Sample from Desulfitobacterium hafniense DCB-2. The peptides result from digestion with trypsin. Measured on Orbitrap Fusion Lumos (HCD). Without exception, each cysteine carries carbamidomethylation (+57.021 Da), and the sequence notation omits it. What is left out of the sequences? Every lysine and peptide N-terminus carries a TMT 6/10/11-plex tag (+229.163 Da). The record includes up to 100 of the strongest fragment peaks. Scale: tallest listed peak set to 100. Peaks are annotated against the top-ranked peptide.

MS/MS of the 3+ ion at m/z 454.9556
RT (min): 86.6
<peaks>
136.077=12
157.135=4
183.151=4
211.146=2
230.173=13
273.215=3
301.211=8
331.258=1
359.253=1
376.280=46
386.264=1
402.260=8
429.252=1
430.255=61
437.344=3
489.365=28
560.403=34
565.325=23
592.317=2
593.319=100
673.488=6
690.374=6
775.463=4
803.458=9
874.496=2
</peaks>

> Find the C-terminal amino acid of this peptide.
Lysine [K].

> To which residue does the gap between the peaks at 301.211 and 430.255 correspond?
Taking the difference yields 129.044, in agreement with glutamate (E), residue mass 129.043.

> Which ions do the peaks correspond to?
mz,ion
136.077,immonium Y
183.151,int. PL-CO
211.146,int. PL
230.173,tag ion
273.215,a1
301.211,b1
359.253,y1-NH3
376.280,y1
402.260,a2
430.255,b2
489.365,y2
560.403,y3
565.325,a3
593.319,b3
673.488,y4
690.374,b4
775.463,a5
803.458,b5
874.496,b6

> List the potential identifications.
AEYPLAIK (secure, 99%)